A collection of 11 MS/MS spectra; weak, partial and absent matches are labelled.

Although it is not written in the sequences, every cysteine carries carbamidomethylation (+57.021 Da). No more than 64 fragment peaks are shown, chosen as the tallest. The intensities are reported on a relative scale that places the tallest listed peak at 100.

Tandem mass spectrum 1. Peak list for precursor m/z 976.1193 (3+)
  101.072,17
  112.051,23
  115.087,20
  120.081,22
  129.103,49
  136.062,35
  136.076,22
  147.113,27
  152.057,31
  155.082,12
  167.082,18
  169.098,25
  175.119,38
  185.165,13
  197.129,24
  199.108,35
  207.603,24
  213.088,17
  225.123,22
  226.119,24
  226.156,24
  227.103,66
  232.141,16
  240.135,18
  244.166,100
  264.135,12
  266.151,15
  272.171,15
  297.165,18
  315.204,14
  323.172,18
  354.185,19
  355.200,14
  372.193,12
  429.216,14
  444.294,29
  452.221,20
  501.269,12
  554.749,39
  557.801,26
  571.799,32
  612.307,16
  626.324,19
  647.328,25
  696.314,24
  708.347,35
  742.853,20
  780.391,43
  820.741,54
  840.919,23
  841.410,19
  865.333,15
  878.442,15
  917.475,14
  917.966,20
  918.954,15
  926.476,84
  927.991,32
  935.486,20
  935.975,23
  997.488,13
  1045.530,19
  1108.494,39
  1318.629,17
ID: AAPEPPQETVQPVS[+79.9663]PPLPHEDEEQPK [fairly confident]
Calculated monoisotopic mass: 2925.3433 Da
Source protein: Uncharacterized protein (NCU01144, Q1K758)
Peaks accounted for:
| m/z | ion |
|---|---|
| 101.072 | imm Q |
| 115.087 | a2 |
| 129.103 | y1-18 |
| 147.113 | y1 |
| 226.156 | y2-18 |
| 240.135 | b3 |
| 244.166 | y2 |
| 323.172 | int(PPQ) |
| 355.200 | y3-17 |
| 501.269 | y4 |
| 554.749 | y9(2+) |
| 708.347 | y12(2+) |
| 742.853 | y13-98(2+) |
| 840.919 | y15-98(2+) |
| 1108.494 | y9 |
| 1318.629 | y11 |

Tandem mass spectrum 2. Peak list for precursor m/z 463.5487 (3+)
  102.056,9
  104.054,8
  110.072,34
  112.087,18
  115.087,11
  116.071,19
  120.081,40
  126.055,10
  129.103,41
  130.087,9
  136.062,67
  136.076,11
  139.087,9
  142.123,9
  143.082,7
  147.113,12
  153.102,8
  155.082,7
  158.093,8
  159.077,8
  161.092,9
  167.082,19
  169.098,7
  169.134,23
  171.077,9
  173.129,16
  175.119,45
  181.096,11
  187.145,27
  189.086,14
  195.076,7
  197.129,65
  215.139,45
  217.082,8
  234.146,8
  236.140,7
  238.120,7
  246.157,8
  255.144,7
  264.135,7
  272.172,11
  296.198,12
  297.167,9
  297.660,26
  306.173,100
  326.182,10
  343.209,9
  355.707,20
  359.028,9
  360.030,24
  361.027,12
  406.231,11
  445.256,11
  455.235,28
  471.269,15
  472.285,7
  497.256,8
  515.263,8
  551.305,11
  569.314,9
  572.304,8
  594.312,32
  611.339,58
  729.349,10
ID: RGT[+79.9663]STSFTGAPAR [doubtful] or RGTSTS[+79.9663]FTGAPAR [doubtful] or RGTSTSFT[+79.9663]GAPAR [doubtful] or RGTST[+79.9663]SFTGAPAR [doubtful]
Localization is not certain.
Peaks accounted for, taking the likeliest candidate:
| m/z | ion |
|---|---|
| 112.087 | imm R-17 |
| 120.081 | imm F |
| 158.093 | y1-17 |
| 175.119 | y1 |
| 236.140 | y5(2+) |
| 246.157 | y2 |
| 297.167 | b3-98 |
| 326.182 | y3-17 |
| 343.209 | y3 |
| 471.269 | y5 |

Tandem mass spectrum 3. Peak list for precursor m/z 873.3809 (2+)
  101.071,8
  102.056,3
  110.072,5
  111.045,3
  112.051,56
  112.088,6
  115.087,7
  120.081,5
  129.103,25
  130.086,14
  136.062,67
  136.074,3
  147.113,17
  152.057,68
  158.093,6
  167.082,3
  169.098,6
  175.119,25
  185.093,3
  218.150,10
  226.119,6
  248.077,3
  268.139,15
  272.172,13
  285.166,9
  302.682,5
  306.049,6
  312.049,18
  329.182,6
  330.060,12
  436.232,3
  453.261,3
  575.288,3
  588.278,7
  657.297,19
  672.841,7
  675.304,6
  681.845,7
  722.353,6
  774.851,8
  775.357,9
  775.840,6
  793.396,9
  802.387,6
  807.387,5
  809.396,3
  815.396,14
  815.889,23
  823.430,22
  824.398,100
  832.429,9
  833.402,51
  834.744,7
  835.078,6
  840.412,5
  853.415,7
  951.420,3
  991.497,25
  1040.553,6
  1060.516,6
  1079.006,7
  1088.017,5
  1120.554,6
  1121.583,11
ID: SSEQRS[+79.9663]PTAFNTNAR [fairly confident]
Calculated monoisotopic mass: 1744.7530 Da
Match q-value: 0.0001
Source protein: High mobility group protein (NCU02819, V5IQP5)
Peaks accounted for:
| m/z | ion |
|---|---|
| 101.071 | imm Q |
| 102.056 | imm E |
| 112.088 | imm R-17 |
| 120.081 | imm F |
| 158.093 | y1-17 |
| 175.119 | y1 |
| 575.288 | y5 |
| 588.278 | b5 |
| 657.297 | b6-98 |
| 672.841 | y12-98(2+) |
| 722.353 | y6 |
| 793.396 | y7 |
| 824.398 | p-98(2+) |
| 991.497 | y9 |
| 1060.516 | y10-98 |

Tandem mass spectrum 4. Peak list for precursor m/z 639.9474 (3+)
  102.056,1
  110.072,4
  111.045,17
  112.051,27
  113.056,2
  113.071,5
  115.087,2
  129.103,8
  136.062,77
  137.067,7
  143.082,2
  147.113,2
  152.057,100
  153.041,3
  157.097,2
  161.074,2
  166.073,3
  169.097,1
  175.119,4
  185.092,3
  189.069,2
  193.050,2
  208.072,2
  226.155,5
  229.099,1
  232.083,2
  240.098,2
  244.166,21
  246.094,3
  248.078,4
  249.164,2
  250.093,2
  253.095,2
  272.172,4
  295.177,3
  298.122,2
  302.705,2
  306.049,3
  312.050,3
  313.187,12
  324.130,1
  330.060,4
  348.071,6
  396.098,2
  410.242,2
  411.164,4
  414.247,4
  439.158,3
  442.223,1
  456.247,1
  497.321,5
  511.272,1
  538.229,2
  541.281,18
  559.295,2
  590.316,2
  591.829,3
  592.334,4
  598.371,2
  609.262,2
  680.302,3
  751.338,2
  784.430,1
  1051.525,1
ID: ADHDVAAAS[+79.9663]SEGETPKPR [tentative] or ADHDVAAASS[+79.9663]EGETPKPR [tentative]
Localization is not certain.
Source protein: Uncharacterized protein (NCU00388, Q7RYS2)
Peaks accounted for, taking the likeliest candidate:
| m/z | ion |
|---|---|
| 102.056 | imm E |
| 110.072 | imm H |
| 175.119 | y1 |
| 249.164 | y4(2+) |
| 272.172 | y2 |
| 324.130 | b3 |
| 411.164 | a4 |
| 439.158 | b4 |
| 497.321 | y4 |
| 538.229 | b5 |
| 598.371 | y5 |
| 609.262 | b6 |
| 680.302 | b7 |
| 751.338 | b8 |
| 784.430 | y7 |

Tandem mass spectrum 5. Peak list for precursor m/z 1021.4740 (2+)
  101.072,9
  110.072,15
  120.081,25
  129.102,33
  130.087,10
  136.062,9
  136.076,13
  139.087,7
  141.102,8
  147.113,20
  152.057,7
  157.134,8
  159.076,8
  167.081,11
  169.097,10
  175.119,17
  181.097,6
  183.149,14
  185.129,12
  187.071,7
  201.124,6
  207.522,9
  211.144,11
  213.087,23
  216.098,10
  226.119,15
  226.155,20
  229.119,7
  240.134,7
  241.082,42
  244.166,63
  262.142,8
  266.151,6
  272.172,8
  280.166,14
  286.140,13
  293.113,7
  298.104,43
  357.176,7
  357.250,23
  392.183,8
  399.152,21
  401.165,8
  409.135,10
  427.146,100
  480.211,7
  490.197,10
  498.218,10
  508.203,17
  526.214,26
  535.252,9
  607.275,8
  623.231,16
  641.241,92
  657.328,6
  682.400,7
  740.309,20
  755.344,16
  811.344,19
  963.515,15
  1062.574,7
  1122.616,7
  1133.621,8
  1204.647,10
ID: [+42.0106]-S[+79.9663]EGEVDVAAVSQYEVLPK [confident]
Calculated monoisotopic mass: 2040.9293 Da
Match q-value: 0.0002
Source protein: Small ribosomal subunit protein uS7 (rps-5, Q7RVI1)
Peaks accounted for:
| m/z | ion |
|---|---|
| 101.072 | imm Q |
| 129.102 | y1-18 |
| 130.087 | y1-17 |
| 136.076 | imm Y |
| 147.113 | y1 |
| 159.076 | int(EG-28) |
| 183.149 | int(LP-28) |
| 187.071 | int(EG) |
| 201.124 | int(EV-28) |
| 211.144 | int(LP) |
| 216.098 | int(SQ) |
| 226.155 | y2-18 |
| 229.119 | int(EV) |
| 241.082 | b2-98 |
| 244.166 | y2 |
| 286.140 | int(GEV) |
| 293.113 | int(YE) |
| 298.104 | b3-98 |
| 357.176 | int(DVAA) |
| 357.250 | y3 |
| 392.183 | int(YEV) |
| 401.165 | int(GEVD) |
| 427.146 | b4-98 |
| 508.203 | int(SQYE) |
| 526.214 | b5-98 |
| 641.241 | b6-98 |
| 740.309 | b7-98 |
| 811.344 | b8-98 |
| 963.515 | y8 |
| 1062.574 | y9 |
| 1133.621 | y10 |

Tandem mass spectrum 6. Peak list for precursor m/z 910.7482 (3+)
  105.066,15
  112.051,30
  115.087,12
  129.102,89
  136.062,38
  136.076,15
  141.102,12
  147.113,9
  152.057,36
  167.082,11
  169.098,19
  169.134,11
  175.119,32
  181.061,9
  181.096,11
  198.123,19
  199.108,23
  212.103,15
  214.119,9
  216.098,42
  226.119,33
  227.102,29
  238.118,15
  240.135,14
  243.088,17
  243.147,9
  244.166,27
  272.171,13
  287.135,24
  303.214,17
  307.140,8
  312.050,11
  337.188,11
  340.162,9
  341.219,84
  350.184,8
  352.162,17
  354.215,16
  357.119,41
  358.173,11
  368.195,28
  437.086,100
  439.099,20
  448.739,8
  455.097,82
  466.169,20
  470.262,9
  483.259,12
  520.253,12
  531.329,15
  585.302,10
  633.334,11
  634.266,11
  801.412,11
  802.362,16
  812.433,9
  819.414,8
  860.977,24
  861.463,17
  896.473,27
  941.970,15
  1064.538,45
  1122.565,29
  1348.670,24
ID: KS[+79.9663]ST[+79.9663]PAPAPQKEPEPEPTVEEPPK [doubtful] or KSS[+79.9663]T[+79.9663]PAPAPQKEPEPEPTVEEPPK [doubtful] or KS[+79.9663]S[+79.9663]TPAPAPQKEPEPEPTVEEPPK [doubtful]
Localization is not certain.
Source protein: SWR1-complex protein 3 domain-containing protein (NCU06928, Q7S3C5)
Peaks accounted for, taking the likeliest candidate:
| m/z | ion |
|---|---|
| 129.102 | y1-18 |
| 147.113 | y1 |
| 198.123 | b2-98 |
| 244.166 | y2 |
| 341.219 | y3 |
| 448.739 | y8(2+) |
| 466.169 | b4-98 |
| 470.262 | y4 |
| 634.266 | b6-98 |
| 896.473 | y8 |
| 1122.565 | y10 |
| 1348.670 | y12 |

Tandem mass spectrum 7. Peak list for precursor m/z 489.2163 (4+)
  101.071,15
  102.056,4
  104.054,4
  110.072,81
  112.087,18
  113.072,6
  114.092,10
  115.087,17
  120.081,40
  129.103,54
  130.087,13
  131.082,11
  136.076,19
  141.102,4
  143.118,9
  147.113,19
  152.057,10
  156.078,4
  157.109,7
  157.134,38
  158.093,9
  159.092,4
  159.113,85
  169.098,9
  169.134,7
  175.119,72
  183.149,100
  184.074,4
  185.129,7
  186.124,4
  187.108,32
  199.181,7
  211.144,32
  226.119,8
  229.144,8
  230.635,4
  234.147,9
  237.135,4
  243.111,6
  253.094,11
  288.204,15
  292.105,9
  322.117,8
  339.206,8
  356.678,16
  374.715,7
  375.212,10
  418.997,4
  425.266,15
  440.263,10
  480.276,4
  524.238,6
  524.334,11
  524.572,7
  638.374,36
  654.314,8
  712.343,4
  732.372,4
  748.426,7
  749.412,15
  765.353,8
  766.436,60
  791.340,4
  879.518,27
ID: SVVS[+79.9663]ASSASDRDHDRER [tentative] or SVVSAS[+79.9663]SASDRDHDRER [doubtful] or SVVSASS[+79.9663]ASDRDHDRER [doubtful] or S[+79.9663]VVSASSASDRDHDRER [doubtful]
Localization is not certain.
Source protein: DUF8035 domain-containing protein (NCU00627, Q7SI25)
Peaks accounted for, taking the likeliest candidate:
| m/z | ion |
|---|---|
| 102.056 | imm E |
| 110.072 | imm H |
| 112.087 | imm R-17 |
| 157.109 | y1-18 |
| 158.093 | y1-17 |
| 159.113 | a2 |
| 169.098 | b2-18 |
| 175.119 | y1 |
| 187.108 | b2 |
| 230.635 | y3(2+) |
| 356.678 | y5(2+) |
| 712.343 | y5 |

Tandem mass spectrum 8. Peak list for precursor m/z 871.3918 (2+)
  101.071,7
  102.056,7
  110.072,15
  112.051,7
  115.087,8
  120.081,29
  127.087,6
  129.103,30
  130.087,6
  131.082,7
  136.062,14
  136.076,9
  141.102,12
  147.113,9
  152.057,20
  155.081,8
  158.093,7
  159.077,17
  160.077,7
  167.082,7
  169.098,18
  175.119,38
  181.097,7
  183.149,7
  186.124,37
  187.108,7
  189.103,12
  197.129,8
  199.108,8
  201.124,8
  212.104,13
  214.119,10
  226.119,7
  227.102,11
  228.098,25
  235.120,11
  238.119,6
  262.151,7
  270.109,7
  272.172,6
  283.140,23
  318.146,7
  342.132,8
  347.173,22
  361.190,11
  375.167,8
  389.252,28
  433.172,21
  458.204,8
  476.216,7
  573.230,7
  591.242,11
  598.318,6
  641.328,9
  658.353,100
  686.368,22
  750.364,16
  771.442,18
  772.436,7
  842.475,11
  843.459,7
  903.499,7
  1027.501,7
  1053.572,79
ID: SAS[+79.9663]FTDPNALPGDTLR [tentative] or SASFT[+79.9663]DPNALPGDTLR [tentative]
Localization is not certain.
Source protein: Sfi1 spindle body domain-containing protein (NCU03573, Q1K4T1)
Peaks accounted for, taking the likeliest candidate:
| m/z | ion |
|---|---|
| 120.081 | imm F |
| 127.087 | int(PG-28) |
| 131.082 | a2 |
| 155.081 | int(PG) |
| 158.093 | y1-17 |
| 159.077 | b2 |
| 175.119 | y1 |
| 212.104 | int(PN) |
| 228.098 | b3-98 |
| 270.109 | int(PGD) |
| 283.140 | int(PNA) |
| 375.167 | b4-98 |
| 389.252 | y3 |
| 476.216 | b5-98 |
| 591.242 | b6-98 |
| 641.328 | y6-17 |
| 658.353 | y6 |
| 771.442 | y7 |
| 842.475 | y8 |
| 1053.572 | y10 |

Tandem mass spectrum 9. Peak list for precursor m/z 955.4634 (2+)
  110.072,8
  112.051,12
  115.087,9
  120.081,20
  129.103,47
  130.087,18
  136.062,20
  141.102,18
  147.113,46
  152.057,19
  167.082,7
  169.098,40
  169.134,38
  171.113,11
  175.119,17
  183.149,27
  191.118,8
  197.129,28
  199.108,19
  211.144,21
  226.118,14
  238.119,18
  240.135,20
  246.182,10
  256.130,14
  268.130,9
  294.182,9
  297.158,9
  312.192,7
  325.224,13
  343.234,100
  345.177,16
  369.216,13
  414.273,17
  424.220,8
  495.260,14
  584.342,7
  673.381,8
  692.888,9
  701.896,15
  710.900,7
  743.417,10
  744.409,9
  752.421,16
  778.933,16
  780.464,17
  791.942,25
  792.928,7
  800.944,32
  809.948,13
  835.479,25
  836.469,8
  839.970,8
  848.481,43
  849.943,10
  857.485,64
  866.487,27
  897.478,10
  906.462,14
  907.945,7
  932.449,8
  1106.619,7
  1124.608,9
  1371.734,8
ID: IPTGPAAT[+79.9663]SRPVST[+79.9663]APVK [doubtful] or IPTGPAAT[+79.9663]SRPVS[+79.9663]TAPVK [doubtful] or IPTGPAATS[+79.9663]RPVST[+79.9663]APVK [doubtful] or IPTGPAATS[+79.9663]RPVS[+79.9663]TAPVK [doubtful]
Localization is not certain.
Source protein: GYF domain-containing protein (NCU09657, Q7S266)
Peaks accounted for, taking the likeliest candidate:
| m/z | ion |
|---|---|
| 129.103 | y1-18 |
| 130.087 | y1-17 |
| 147.113 | y1 |
| 183.149 | a2 |
| 211.144 | b2 |
| 226.118 | int(GPA) |
| 238.119 | int(PTG-18) |
| 240.135 | int(PAA) |
| 246.182 | y2 |
| 256.130 | int(PTG) |
| 294.182 | b3-18 |
| 297.158 | int(GPAA) |
| 312.192 | b3 |
| 325.224 | y3-18 |
| 343.234 | y3 |
| 369.216 | b4 |
| 414.273 | y4 |
| 424.220 | int(PTGPA) |
| 495.260 | int(PTGPAA) |
| 584.342 | y6-98 |
| 780.464 | y8-98 |
| 849.943 | y17-98(2+) |

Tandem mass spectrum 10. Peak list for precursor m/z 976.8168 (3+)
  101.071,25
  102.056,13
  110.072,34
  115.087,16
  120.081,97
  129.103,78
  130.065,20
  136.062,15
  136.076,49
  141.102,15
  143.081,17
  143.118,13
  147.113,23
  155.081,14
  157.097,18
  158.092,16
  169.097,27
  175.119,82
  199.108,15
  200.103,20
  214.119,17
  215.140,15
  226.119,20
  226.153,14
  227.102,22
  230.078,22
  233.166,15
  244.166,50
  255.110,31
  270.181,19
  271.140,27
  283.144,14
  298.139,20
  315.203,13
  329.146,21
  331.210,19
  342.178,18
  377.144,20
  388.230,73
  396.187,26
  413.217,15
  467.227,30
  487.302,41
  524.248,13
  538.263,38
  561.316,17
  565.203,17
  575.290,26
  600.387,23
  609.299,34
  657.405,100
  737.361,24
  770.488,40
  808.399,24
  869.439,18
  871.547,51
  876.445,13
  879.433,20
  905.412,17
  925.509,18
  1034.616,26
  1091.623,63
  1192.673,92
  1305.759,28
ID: S[+79.9663]PTQAAAQAAGNVNDFITGYTLGLVGGVR [leaning] or SPT[+79.9663]QAAAQAAGNVNDFITGYTLGLVGGVR [doubtful]
Localization is not certain.
Source protein: choline-phosphate cytidylyltransferase (NCU03880, Q7RXH0)
Peaks accounted for, taking the likeliest candidate:
| m/z | ion |
|---|---|
| 101.071 | imm Q |
| 115.087 | int(AA-28) |
| 120.081 | imm F |
| 129.103 | int(VG-28) |
| 136.076 | imm Y |
| 143.081 | int(AA) |
| 157.097 | int(VG) |
| 158.092 | y1-17 |
| 175.119 | y1 |
| 199.108 | int(PT) |
| 200.103 | int(QA) |
| 214.119 | int(NV) |
| 215.140 | int(IT) |
| 230.078 | int(ND) |
| 270.181 | int(GLV) |
| 271.140 | int(QAA) |
| 329.146 | int(VND) |
| 331.210 | y3 |
| 342.178 | int(QAAA) |
| 377.144 | int(NDF) |
| 388.230 | y4 |
| 396.187 | b4-98 |
| 467.227 | b5-98 |
| 487.302 | y5 |
| 538.263 | b6-98 |
| 565.203 | b5 |
| 600.387 | y6 |
| 609.299 | b7-98 |
| 657.405 | y7 |
| 737.361 | b8-98 |
| 770.488 | y8 |
| 808.399 | b9-98 |
| 871.547 | y9 |
| 879.433 | b10-98 |
| 1034.616 | y10 |
| 1091.623 | y11 |
| 1192.673 | y12 |
| 1305.759 | y13 |

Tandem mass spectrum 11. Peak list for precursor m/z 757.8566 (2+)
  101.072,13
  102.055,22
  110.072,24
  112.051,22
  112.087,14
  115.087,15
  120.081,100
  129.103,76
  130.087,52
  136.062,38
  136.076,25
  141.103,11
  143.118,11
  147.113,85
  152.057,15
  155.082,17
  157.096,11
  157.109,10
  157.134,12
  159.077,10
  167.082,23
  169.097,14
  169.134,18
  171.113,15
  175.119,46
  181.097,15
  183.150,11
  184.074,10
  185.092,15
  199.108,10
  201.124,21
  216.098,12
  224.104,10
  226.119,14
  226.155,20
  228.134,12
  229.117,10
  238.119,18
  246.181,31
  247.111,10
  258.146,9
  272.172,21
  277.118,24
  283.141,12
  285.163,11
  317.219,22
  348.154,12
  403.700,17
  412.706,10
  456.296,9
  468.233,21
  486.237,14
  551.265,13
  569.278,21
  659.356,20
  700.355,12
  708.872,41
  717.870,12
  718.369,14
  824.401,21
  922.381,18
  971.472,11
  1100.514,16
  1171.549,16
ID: RQNST[+79.9663]PSAFEAVK [leaning] or RQNS[+79.9663]TPSAFEAVK [doubtful]
Localization is not certain.
Source protein: pH-response transcription factor pacC/RIM101 (NCU06907, V5IKT3)
Peaks accounted for, taking the likeliest candidate:
| m/z | ion |
|---|---|
| 101.072 | imm Q |
| 102.055 | imm E |
| 112.087 | imm R-17 |
| 120.081 | imm F |
| 129.103 | y1-18 |
| 130.087 | y1-17 |
| 147.113 | y1 |
| 246.181 | y2 |
| 285.163 | b2 |
| 317.219 | y3 |
| 348.154 | int(AFE) |
| 412.706 | b8-98(2+) |
| 468.233 | b4-18 |
| 486.237 | b4 |
| 569.278 | b5-98 |
| 708.872 | p-98(2+) |
| 824.401 | b8-98 |
| 922.381 | b8 |
| 971.472 | b9-98 |
| 1100.514 | b10-98 |
| 1171.549 | b11-98 |

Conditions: Sample origin: Neurospora crassa. Proteins were digested with trypsin. MS used: Q Exactive.